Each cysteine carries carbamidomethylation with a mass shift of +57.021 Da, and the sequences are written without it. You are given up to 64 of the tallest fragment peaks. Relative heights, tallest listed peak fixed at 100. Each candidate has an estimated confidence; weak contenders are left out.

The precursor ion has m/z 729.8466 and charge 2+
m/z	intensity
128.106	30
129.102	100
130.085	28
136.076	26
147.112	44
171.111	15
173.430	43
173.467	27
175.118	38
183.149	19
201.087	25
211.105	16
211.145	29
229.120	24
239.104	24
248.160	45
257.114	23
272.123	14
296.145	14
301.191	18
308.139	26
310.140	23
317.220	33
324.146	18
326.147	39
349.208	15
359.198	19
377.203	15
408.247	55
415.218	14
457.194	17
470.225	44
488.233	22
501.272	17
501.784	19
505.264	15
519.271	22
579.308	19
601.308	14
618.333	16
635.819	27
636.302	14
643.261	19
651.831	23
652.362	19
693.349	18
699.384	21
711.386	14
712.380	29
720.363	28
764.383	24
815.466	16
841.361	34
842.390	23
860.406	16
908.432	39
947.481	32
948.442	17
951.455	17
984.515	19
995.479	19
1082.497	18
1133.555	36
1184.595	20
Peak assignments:
  147.112 y1+ +K
  248.160 y2+ +T
  377.203 y3+ +E
  505.264 y4+ +Q
  947.481 y8+
  1133.555 y9+ +W
  635.819 y10++ +H
  326.147 b3+ +TSH
  841.361 b7+
  1082.497 b9+ +IQ
  129.102 y1-H2O+
  130.085 y1-NH3+
  359.198 y3-H2O+
  488.233 y4-NH3+
  601.308 y5-NH3+
  308.139 b3-H2O+
Best candidate: TSHWEEAIQETK - 0.99
Calculated monoisotopic mass: 1457.6787 Da
Precursor error: -0.0 ppm
Share of listed intensity explained: 32%
Backbone bonds with an ion: 8 of 11

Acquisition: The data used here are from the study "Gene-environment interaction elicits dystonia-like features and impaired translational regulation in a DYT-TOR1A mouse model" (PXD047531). This sample is of Mus musculus origin. The sample: material: cerebral cortex; treatment: naive (no nerve injury); fraction: 5. Digestion: trypsin. Spectra were recorded on Orbitrap Fusion using HCD fragmentation.